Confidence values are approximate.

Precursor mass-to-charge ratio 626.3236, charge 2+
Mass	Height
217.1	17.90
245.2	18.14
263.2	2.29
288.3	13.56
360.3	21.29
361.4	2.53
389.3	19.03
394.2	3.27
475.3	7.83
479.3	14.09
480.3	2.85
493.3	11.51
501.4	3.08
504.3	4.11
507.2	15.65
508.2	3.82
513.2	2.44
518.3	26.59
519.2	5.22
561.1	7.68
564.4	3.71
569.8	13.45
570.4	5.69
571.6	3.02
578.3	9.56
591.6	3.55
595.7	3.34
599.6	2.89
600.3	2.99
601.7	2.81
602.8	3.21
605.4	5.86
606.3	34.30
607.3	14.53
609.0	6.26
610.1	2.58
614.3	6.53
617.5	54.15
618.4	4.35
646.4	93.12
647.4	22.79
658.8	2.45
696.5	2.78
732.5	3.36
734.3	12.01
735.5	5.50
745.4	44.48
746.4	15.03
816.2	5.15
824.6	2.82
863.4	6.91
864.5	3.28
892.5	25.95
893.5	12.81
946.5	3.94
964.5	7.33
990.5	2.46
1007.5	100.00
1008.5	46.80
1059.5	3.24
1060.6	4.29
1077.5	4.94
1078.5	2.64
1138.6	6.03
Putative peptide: IMDFVQETLR
Certainty: highly likely, 90%
Modifications: none
Elemental formula: C55H90N14O17S
Theoretical neutral mass: 1250.6329 Da
Bond coverage: 9 of 9
Observed mass: 1250.633 Da
Residues whose order the peaks leave open: none
Fragment ions:
- a2+, 217.1
- b2+, 245.2
- y2+, 288.3
- b3+, 360.3
- b3+ M+1, 361.4
- y3+, 389.3
- a4+, 479.3
- y4-NH3+, 501.4
- y8++, 504.3
- b4+, 507.2
- b4+ M+1, 508.2
- y4+, 518.3
- y4+ M+1, 519.2
- y9++, 569.8
- a5+, 578.3
- b5+, 606.3
- b5+ M+1, 607.3
- parent-H2O++, 617.5
- y5+, 646.4
- y5+ M+1, 647.4
- b6+, 734.3
- b6+ M+1, 735.5
- y6+, 745.4
- y6+ M+1, 746.4
- b7+, 863.4
- b7+ M+1, 864.5
- y7+, 892.5
- y7+ M+1, 893.5
- b8-H2O+, 946.5
- b8+, 964.5
- y8-NH3+, 990.5
- y8+, 1007.5
- y8+ M+1, 1008.5
- b9-H2O+, 1059.5
- b9-NH3+, 1060.6
- b9+, 1077.5
- b9+ M+1, 1078.5
- y9+, 1138.6

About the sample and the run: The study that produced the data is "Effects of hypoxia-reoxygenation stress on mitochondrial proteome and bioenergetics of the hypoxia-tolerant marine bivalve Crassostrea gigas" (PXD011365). The sample derives from Magallana gigas. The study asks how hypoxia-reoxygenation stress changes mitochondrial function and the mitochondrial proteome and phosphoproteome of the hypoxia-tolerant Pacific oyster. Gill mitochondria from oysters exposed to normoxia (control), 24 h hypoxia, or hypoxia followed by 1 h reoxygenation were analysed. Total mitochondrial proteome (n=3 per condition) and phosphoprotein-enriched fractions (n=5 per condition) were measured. Peptides were produced with trypsin as the protease. Peptides were fragmented with CID. Fragment masses are of low resolution, good to about 0.5 m/z.